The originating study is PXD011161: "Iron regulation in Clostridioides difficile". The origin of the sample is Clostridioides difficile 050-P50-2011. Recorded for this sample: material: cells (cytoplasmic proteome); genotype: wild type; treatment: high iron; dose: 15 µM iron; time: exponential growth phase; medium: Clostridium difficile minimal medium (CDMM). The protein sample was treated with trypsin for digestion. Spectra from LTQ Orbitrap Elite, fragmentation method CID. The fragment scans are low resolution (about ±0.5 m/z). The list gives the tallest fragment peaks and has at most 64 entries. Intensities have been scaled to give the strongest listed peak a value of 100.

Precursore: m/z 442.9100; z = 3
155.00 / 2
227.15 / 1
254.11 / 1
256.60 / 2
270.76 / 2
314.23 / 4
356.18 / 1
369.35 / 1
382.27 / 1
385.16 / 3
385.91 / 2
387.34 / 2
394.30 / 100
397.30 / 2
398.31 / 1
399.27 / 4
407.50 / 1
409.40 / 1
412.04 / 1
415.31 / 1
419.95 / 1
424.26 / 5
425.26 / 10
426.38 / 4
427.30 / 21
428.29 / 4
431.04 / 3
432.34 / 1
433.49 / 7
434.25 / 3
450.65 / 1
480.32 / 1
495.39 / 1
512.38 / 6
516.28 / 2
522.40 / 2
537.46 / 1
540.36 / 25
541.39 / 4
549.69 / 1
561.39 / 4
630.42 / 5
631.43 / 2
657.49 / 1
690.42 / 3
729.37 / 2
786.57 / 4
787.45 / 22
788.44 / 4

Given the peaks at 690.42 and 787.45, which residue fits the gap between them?
Taking the difference yields 97.03, in agreement with proline (P), residue mass 97.05.

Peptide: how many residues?
Length: 12 residues.

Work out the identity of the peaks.
b3: 314.23
y7++: 394.30
a4: 399.27
b4: 427.30
b4 13C: 428.29
a5: 512.38
b5: 540.36
y5: 561.39
y6: 690.42
y7: 787.45
y7 13C: 788.44

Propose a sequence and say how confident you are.
LAEIIPEEDAVK
Certainty: 0.99
Could also be: none close